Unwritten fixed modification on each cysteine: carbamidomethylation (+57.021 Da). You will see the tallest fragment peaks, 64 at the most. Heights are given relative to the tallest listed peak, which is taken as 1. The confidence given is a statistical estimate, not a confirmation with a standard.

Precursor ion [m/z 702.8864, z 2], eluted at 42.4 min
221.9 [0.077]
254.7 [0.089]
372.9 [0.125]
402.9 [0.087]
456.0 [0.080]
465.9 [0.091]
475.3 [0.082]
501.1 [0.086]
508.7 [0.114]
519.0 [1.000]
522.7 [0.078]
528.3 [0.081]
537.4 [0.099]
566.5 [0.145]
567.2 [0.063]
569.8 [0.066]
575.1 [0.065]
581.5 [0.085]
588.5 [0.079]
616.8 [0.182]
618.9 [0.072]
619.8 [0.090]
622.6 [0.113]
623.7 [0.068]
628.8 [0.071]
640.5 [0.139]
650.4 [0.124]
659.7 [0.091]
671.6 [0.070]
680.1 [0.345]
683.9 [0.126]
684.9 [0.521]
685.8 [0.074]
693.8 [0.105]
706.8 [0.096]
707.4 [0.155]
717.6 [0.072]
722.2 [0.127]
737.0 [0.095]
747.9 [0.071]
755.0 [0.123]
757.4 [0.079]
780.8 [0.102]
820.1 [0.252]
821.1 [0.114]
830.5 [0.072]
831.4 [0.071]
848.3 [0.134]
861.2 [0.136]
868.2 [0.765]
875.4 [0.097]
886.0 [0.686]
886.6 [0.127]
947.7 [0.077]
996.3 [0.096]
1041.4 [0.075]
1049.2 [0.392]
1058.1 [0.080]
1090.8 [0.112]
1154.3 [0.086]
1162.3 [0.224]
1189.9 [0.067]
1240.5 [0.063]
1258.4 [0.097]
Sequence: ELLTQLGMPFQK (99%)
Modifications: none
Theoretical neutral mass: 1403.7483 Da
Mass error: +7.1 ppm
Backbone bonds with an ion: 6 of 11
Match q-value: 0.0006
Protein match: Large ribosomal subunit protein uL5 (rplE, A0A2T5IP92)
Observed mass: 1403.758 Da
Assignments:
221.9 [0.077] = ?
254.7 [0.089] = ?
372.9 [0.125] = ?
402.9 [0.087] = ?
456.0 [0.080] = ?
465.9 [0.091] = ?
475.3 [0.082] = ?
501.1 [0.086] = y4-H2O
508.7 [0.114] = ?
519.0 [1.000] = y4
522.7 [0.078] = ?
528.3 [0.081] = ?
537.4 [0.099] = ?
566.5 [0.145] = ?
567.2 [0.063] = b5-H2O
569.8 [0.066] = ?
575.1 [0.065] = ?
581.5 [0.085] = y10++
588.5 [0.079] = ?
616.8 [0.182] = ?
618.9 [0.072] = ?
619.8 [0.090] = ?
622.6 [0.113] = ?
623.7 [0.068] = ?
628.8 [0.071] = ?
640.5 [0.139] = ?
650.4 [0.124] = ?
659.7 [0.091] = ?
671.6 [0.070] = ?
680.1 [0.345] = b6-H2O
683.9 [0.126] = ?
684.9 [0.521] = ?
685.8 [0.074] = ?
693.8 [0.105] = p-H2O++
706.8 [0.096] = ?
707.4 [0.155] = ?
717.6 [0.072] = ?
722.2 [0.127] = ?
737.0 [0.095] = ?
747.9 [0.071] = ?
755.0 [0.123] = b7
757.4 [0.079] = ?
780.8 [0.102] = ?
820.1 [0.252] = y7
821.1 [0.114] = y7 iso1
830.5 [0.072] = ?
831.4 [0.071] = ?
848.3 [0.134] = ?
861.2 [0.136] = ?
868.2 [0.765] = b8-H2O
875.4 [0.097] = ?
886.0 [0.686] = b8
886.6 [0.127] = ?
947.7 [0.077] = ?
996.3 [0.096] = ?
1041.4 [0.075] = ?
1049.2 [0.392] = y9
1058.1 [0.080] = ?
1090.8 [0.112] = ?
1154.3 [0.086] = ?
1162.3 [0.224] = y10
1189.9 [0.067] = ?
1240.5 [0.063] = b11-H2O
1258.4 [0.097] = b11

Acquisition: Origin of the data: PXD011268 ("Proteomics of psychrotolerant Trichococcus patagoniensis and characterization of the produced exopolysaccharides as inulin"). Source species: Trichococcus patagoniensis. The sample: strain: DSM 18806T; material: cells; treatment: growth at 30 °C; extract: French press lysate, in-gel tryptic digest; fraction: gel slice d. Digestion of the proteins employed trypsin. Spectra were acquired by CID fragmentation; the instrument was LTQ Orbitrap. Fragments were measured at unit resolution, so match them within 0.5 m/z.